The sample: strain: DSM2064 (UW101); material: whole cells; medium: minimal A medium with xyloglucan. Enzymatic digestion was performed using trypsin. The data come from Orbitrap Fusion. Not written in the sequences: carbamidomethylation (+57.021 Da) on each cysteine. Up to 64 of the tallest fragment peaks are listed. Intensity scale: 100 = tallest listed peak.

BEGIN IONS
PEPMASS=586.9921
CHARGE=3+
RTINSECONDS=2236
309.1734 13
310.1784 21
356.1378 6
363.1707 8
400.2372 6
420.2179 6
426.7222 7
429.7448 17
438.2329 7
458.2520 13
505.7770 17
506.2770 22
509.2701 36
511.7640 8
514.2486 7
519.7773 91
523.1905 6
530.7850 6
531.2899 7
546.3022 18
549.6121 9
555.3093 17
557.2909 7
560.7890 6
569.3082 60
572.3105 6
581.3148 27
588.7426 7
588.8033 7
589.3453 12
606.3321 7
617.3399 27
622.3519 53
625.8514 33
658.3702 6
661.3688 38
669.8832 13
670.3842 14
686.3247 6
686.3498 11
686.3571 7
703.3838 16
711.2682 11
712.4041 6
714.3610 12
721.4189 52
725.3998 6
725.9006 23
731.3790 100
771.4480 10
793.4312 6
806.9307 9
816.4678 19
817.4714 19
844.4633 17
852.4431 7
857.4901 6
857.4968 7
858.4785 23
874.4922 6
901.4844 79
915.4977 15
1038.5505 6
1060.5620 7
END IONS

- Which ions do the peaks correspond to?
  y2+ = 310.1784, y3+ = 438.2329, y4+ = 509.2701, y5+ = 622.3519, y6+ = 721.4189, y7+ = 858.4785, y7++ = 429.7448, y8+ = 915.4977, y8++ = 458.2520, b4+ = 546.3022, b5+ = 617.3399, b5++ = 309.1734, b6+ = 731.3790, b7+ = 844.4633, b8+ = 901.4844, b9+ = 1038.5505, b9++ = 519.7773, b10++ = 569.3082, b11++ = 625.8514, b12++ = 661.3688, b13++ = 725.3998, b14++ = 806.9307, y9-NH3++ = 506.2770, b6-NH3+ = 714.3610, b10-NH3++ = 560.7890, a5+ = 589.3453, a6+ = 703.3838, a7+ = 816.4678, precursor-NH3+++ = 581.3148, a7+ isotope = 817.4714

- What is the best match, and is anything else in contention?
  RFELANIGHVIAQYK
Confidence in the match: 99%
Could also be: none in contention

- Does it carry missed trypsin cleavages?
  The sequence shows 1: after R1.